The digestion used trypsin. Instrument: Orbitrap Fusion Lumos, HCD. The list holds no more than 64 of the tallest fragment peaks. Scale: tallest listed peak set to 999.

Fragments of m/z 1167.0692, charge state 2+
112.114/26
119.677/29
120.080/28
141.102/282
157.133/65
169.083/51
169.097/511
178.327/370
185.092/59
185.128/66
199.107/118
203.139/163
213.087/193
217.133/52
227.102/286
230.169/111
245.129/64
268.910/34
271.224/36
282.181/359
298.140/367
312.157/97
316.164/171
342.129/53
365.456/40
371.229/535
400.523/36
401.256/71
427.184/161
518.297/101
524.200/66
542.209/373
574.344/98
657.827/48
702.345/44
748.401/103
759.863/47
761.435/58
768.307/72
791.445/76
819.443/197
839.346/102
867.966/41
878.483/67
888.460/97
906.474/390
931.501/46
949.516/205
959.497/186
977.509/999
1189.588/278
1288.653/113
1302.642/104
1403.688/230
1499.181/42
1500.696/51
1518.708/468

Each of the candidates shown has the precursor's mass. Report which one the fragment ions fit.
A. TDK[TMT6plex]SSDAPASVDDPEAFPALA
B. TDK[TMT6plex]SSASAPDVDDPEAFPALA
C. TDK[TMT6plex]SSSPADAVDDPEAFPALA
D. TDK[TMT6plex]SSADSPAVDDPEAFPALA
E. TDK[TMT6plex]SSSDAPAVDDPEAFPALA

Answer: B

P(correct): 99%
Interpreted peaks: 120.08 [immonium F], 141.10 [int. AP-CO], 169.10 [int. AP], 185.09 [int. PD-CO], 185.13 [y2-H2O], 199.11 [int. PE-CO], 203.14 [y2], 213.09 [int. PD], 217.13 [int. FP-CO], 227.10 [int. PE], 230.17 [cleaved tag], 245.13 [int. FP], 282.18 [int. PAL], 298.14 [int. PEA], 312.16 [int. PDV], 316.16 [int. AFP], 342.13 [int. DPE], 371.23 [y4], 427.18 [int. PDVD], 518.30 [y5], 542.21 [int. PDVDD], 574.34 [b3], 702.35 [b12²⁺], 748.40 [b5], 759.86 [b13²⁺], 791.45 [a6], 819.44 [b6], 878.48 [a7], 888.46 [b7-H2O], 906.47 [b7], 949.52 [a8], 959.50 [b8-H2O], 977.51 [b8], 1189.59 [b10], 1288.65 [b11], 1403.69 [b12], 1500.70 [b13-H2O], 1518.71 [b13]